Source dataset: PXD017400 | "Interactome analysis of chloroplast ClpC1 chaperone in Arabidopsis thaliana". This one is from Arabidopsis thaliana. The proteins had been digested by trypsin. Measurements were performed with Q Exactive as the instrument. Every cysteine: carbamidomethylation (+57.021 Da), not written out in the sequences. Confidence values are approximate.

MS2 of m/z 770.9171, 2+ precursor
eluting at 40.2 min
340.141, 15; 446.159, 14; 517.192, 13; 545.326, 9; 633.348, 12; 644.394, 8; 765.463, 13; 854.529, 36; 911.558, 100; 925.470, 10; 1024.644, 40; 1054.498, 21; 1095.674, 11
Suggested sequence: DSQDALGPLVDVALK
Estimated confidence: 90%
Modifications: none; Formula: C67H113N17O24; Monoisotopic mass: 1539.8144 Da; Mass error: +3.4 ppm; Bond coverage: 6 of 14; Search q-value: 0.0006; Measured neutral mass: 1539.820 Da; Order taken from the database: D1-D4, P8-L9, D11-K15
Ions assigned: 545.326 (y5) | 644.394 (y6) | 854.529 (y8) | 911.558 (y9) | 1024.644 (y10) | 1095.674 (y11) | 446.159 (b4) | 517.192 (b5)